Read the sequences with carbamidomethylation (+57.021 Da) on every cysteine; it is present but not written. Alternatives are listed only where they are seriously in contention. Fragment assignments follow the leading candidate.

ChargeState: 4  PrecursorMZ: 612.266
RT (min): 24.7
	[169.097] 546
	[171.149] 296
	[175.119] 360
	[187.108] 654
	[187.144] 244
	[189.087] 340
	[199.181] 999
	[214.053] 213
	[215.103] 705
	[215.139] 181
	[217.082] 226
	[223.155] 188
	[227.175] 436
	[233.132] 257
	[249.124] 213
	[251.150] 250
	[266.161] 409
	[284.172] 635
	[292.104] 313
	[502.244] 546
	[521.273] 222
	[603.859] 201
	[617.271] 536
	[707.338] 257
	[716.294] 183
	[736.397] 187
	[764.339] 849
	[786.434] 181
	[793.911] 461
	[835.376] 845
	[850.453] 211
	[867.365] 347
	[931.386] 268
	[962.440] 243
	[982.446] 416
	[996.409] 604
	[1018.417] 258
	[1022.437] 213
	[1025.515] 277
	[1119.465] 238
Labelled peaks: y2 = 284.172, y4 = 502.244, y5 = 617.271, y6 = 764.339, y7 = 835.376, y8 = 982.446, y17^2+ = 1022.437, b2 = 215.103, y2-18 = 266.161, a2 = 187.108
Candidate sequences:
- VDTSSQNSRNEDMFAFDSMHK, probability 0.90
Modified residues: none; Formula: C100H152N30O38S2; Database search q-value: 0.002; Species: Aliivibrio salmonicida; Specificity: one end was not made by the enzyme; Order not fixed by the main ion series: V1-D2, T3-S4, S5-M13, S18-M19, H20-K21

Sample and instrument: The analysed material came from Aliivibrio salmonicida LFI1238. The protease used was trypsin. Acquisition: HCD on Q Exactive.